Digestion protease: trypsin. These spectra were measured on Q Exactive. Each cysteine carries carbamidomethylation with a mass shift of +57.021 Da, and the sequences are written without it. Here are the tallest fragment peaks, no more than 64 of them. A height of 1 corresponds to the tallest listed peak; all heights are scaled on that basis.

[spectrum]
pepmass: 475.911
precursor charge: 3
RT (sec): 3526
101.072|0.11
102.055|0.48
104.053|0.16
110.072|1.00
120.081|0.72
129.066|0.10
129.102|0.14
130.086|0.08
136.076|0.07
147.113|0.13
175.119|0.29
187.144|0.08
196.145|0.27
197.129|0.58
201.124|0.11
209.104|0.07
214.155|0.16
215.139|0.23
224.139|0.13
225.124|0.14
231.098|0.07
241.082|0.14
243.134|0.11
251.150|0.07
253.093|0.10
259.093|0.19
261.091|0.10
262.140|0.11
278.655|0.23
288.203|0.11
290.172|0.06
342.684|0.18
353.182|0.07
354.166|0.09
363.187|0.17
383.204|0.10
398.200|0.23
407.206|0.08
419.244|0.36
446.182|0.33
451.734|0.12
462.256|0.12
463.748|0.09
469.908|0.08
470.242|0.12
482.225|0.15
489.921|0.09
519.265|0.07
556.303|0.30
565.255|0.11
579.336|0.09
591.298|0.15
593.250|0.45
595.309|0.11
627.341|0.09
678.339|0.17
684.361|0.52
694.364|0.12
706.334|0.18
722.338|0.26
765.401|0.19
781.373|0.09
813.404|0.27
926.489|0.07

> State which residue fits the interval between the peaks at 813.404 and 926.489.
The two peaks differ by 113.085; this matches leucine or isoleucine (L/I), residue mass 113.084.

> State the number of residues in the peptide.
The peptide is 12 residues long.

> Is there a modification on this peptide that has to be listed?
No, none to report.

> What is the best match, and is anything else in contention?
QLEELEGAHMLR, 0.99

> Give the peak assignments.
ion	m/z
y1	175.119
y2	288.203
y3	419.244
y4	556.303
y4 2+	278.655
y5	627.341
y6	684.361
y6 2+	342.684
y7	813.404
y7 2+	407.206
y8	926.489
y8 2+	463.748
y7-H2O 2+	398.200
y9-H2O 2+	519.265
b2-H2O	224.139
b2-NH3	225.124
b3-H2O	353.182
b3-NH3	354.166
b4-H2O	482.225
b5-H2O	595.309
b7-H2O	781.373
a1	101.072
a2	214.155
prec-H2O 3+	469.908
int GA	129.066
int AH	209.104
int LE-CO	215.139
int EE-CO	231.098
int EE-H2O	241.082
int LE	243.134
int EE	259.093
imm. E	102.055
imm. M	104.053
imm. H	110.072
prec-H2O 3+ isotope	470.242
Another precursor seems to contribute: RCEFIMEVTDK, charge 3, m/z 476.56; its peaks: y1 147.113, y2 262.140, y3 363.187, b3 446.182, y4 462.256, y5 591.298, b4 593.250, b5 706.334, y6 722.338